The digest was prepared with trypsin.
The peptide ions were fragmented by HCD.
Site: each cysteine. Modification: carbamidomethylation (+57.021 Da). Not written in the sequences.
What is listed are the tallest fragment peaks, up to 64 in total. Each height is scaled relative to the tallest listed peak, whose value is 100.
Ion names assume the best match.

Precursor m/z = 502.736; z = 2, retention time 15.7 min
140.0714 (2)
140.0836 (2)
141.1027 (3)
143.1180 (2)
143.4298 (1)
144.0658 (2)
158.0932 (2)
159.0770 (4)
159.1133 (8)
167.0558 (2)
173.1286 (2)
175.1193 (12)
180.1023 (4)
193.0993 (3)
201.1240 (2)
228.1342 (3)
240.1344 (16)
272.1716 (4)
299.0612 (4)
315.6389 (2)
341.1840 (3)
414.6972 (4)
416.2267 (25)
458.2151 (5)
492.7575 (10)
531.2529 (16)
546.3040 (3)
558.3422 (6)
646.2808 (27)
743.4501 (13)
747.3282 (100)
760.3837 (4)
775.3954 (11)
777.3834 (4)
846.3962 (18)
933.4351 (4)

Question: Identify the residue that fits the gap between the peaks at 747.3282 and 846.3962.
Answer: Subtraction gives 99.0680, which matches the residue mass of valine (V) (99.0684).

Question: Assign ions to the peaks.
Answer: 158.09 [y1-NH3] | 159.08 [b2] | 173.13 [int(VT-CO)] | 175.12 [y1] | 201.12 [int(VT)] | 240.13 [b3-H2O] | 272.17 [y2] | 341.18 [b4-H2O] | 414.70 [y8-H2O²⁺] | 416.23 [y4] | 458.22 [y9-H2O²⁺] | 531.25 [y5] | 646.28 [y6] | 747.33 [y7] | 846.40 [y8] | 933.44 [y9]

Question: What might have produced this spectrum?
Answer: ASVTN(deam)DSGPR (prob. 0.99)

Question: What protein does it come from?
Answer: Elongator complex protein 4 (ELP4, Q96EB1), residues 36 to 45.

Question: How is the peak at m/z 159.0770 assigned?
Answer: m/z: 159.0770 | Ion: b2 | Description: the first 2 residues (AS), charge 1+

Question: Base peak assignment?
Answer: m/z 747.3282 is identified as y7, representing the last 7 residues (TNDSGPR), charge 1+.

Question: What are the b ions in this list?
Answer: b2.